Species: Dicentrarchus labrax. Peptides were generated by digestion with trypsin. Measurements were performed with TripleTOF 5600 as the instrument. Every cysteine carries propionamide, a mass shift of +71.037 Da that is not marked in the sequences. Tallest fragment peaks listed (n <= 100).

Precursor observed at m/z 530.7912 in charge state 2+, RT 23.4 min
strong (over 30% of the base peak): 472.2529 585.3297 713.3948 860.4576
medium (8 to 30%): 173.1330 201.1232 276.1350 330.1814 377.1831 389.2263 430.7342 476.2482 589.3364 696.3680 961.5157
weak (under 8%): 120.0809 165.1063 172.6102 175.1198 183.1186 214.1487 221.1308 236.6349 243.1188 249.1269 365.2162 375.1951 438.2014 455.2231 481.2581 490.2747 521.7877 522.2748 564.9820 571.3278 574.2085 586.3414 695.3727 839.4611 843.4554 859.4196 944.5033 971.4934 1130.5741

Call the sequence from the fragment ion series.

In neutral form, the 2+ precursor at m/z 530.7912 has a mass of 1059.568 Da.

We read the y series from the C-terminus, starting from water plus a proton (19.018):
y1 175.1198: +156.1020 = R
y3 375.1951: +200.0753 = a mass that would fit A + E
y4 472.2529: +97.0578 = P
y5 585.3297: +113.0768 = L/I
y6 713.3948: +128.0651 = Q
y7 860.4576: +147.0628 = F
y8 961.5157: +101.0581 = T
Delta mass, final y ion to intact peptide (MH+): 99.06 = V

b series, N-terminal residue first, counted from a proton (1.007):
b2 201.1232: +200.1159 = a mass that would fit L/I + S, or T + V
b4 476.2482: +275.1250 = a mass that would fit F + Q, or K + M(+15.99)
b5 589.3364: +113.0882 = L/I

That gives VTFQLP<200.0753>R; these steps do not settle the rest. Read L as L or I.

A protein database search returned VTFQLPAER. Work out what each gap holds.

AE accounts for the 200.0753 gap (calc. 200.080).
Total: 1059.571 Da calculated, 1059.568 Da from the precursor.

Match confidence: 99%
Fragment ions:
120.0809 imm. F
175.1198 y1
201.1232 b2
276.1350 FQ internal
330.1814 b3-H2O
375.1951 y3
377.1831 TFQ internal
430.7342 y7²⁺
455.2231 y4-NH3
472.2529 y4
476.2482 b4
481.2581 y8²⁺
521.7877 precursor-H2O²⁺
522.2748 precursor-NH3²⁺
571.3278 b5-H2O
585.3297 y5
589.3364 b5
695.3727 y6-H2O
696.3680 y6-NH3
713.3948 y6
860.4576 y7
961.5157 y8